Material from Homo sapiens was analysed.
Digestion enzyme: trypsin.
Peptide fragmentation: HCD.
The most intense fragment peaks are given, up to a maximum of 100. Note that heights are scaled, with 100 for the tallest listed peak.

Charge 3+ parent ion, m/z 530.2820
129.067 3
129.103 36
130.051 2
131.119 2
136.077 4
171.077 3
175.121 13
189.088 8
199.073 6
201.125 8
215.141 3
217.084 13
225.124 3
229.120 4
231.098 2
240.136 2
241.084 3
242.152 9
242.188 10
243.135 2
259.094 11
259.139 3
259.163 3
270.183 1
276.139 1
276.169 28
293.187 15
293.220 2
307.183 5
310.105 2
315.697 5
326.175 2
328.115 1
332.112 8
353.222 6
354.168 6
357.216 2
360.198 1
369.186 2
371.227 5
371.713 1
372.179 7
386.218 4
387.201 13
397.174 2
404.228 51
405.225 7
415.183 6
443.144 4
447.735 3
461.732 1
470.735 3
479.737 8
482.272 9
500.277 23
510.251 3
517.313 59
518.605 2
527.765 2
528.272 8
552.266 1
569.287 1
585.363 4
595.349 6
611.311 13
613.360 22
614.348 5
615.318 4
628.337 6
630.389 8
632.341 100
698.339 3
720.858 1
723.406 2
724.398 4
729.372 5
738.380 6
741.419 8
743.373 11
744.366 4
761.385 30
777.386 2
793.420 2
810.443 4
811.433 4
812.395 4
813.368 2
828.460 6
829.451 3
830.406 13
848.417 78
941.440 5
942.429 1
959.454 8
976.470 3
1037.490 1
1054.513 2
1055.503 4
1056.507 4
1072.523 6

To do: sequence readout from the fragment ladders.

Since the precursor at m/z 530.2820 has charge 3+, its neutral mass is 1587.824 Da.

y ladder as read from the C-terminus, with water plus a proton (19.018) as the base:
y1 175.121: +156.103 = R
y2 276.169: +101.048 = T
y3 404.228: +128.059 = Q
y4 517.313: +113.085 = L/I
y5 632.341: +115.028 = D
y6 761.385: +129.044 = E
y7 848.417: +87.032 = S
y8 976.470: +128.053 = Q
Step from the final y ion to the whole peptide (MH+): 612.36 = a gap, not read here

b series, read from the N-terminus, beginning at a proton (1.007):
b2 242.188: +241.181 = perhaps K + L/I (order unknown)
b3 371.227: +129.039 = E
b4 500.277: +129.050 = E
b5 613.360: +113.083 = L/I
b6 741.419: +128.059 = Q
b7 828.460: +87.041 = S
b9 1072.523: +244.063 = perhaps D + E (order unknown)

Together the steps give [241.181]EELQSEDLQTR, with each open stretch written as its mass. L is written for L/I.

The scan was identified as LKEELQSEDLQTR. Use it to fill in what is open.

241.181: LK, 241.179 by calculation
Calculated mass 1587.810 Da; observed 1587.824 Da.

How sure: secure
Ion assignments: y1 = 175.121, internal SE-28 = 189.088, internal SE-18 = 199.073, internal DL-28 = 201.125, internal EL-28 = 215.141, internal SE = 217.084, internal EL-18 = 225.124, internal DL = 229.120, internal EE-28 = 231.098, internal EE-18 = 241.084, internal LQ = 242.152, b2 = 242.188, internal EL = 243.135, internal EE = 259.094, y2-17 = 259.139, y4^2+ = 259.163, y2 = 276.169, b5^2+ = 307.183, internal SED = 332.112, b3-18 = 353.222, internal EEL-18 = 354.168, b3 = 371.227, internal EEL = 372.179, y3-18 = 386.218, y3-17 = 387.201, y3 = 404.228, b8-17^2+ = 470.735, y8-18^2+ = 479.737, b4 = 500.277, y4 = 517.313, b9-18^2+ = 527.765, a5 = 585.363, b5-18 = 595.349, b5 = 613.360, y5-17 = 615.318, y5 = 632.341, b6-18 = 723.406, b6-17 = 724.398, y12-18^2+ = 729.372, y12^2+ = 738.380, b6 = 741.419, y6-18 = 743.373, y6 = 761.385, b7-18 = 810.443, b7-17 = 811.433, b7 = 828.460, y7-18 = 830.406, y7 = 848.417, y8-17 = 959.454, y8 = 976.470, b9-18 = 1054.513, b9-17 = 1055.503, b9-17 M+1 = 1056.507, b9 = 1072.523